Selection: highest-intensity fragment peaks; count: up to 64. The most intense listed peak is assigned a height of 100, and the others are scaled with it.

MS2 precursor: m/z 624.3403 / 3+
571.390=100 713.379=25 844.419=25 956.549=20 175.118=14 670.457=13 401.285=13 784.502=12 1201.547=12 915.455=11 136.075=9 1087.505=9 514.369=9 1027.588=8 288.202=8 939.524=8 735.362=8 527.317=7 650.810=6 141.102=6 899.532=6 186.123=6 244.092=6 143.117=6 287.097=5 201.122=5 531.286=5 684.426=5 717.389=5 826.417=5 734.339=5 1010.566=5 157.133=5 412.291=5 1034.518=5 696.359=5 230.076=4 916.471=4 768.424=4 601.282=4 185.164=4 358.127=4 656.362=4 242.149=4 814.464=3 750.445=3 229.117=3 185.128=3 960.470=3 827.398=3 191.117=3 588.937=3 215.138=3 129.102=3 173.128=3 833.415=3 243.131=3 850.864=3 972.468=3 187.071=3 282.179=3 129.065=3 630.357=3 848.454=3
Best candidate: (+57.02)-KLLDEGMAGDNVGLLLR (tentative, 60%); K(+57.02)LLDEGMAGDNVGLLLR (doubtful, 30%)
Precursor neutral mass: 1869.999 Da
Explained peaks (first sequence): internal-AG at 129.065; b_2-H2O^2 at 141.102; y_1 at 175.118; b_1 at 186.123; internal-EG at 187.071; internal-LD-CO at 201.122; internal-LD at 229.117; internal-DN at 230.076; internal-AGD at 244.092; b_2-NH3 at 282.179; internal-GDN at 287.097; y_2 at 288.202; y_3 at 401.285; b_3 at 412.291; y_4 at 514.369; b_4 at 527.317; y_5 at 571.390; b_11^2 at 601.282; b_12^2 at 650.810; b_5 at 656.362; y_6 at 670.457; b_6-NH3 at 696.359; b_6 at 713.379; y_7 at 784.502; b_7-H2O at 826.417; b_7-NH3 at 827.398; b_7 at 844.419; y_8 at 899.532; b_8 at 915.455; y_9-NH3 at 939.524; y_9 at 956.549; y_10-NH3 at 1010.566; y_10 at 1027.588; b_10 at 1087.505; b_11 at 1201.547

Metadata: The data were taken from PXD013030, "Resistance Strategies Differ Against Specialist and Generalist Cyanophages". Sample conditions: organism: Synechococcus; treatment: cyanophage infection. Digestion: trypsin. Instrument: Q Exactive; fragmentation: HCD.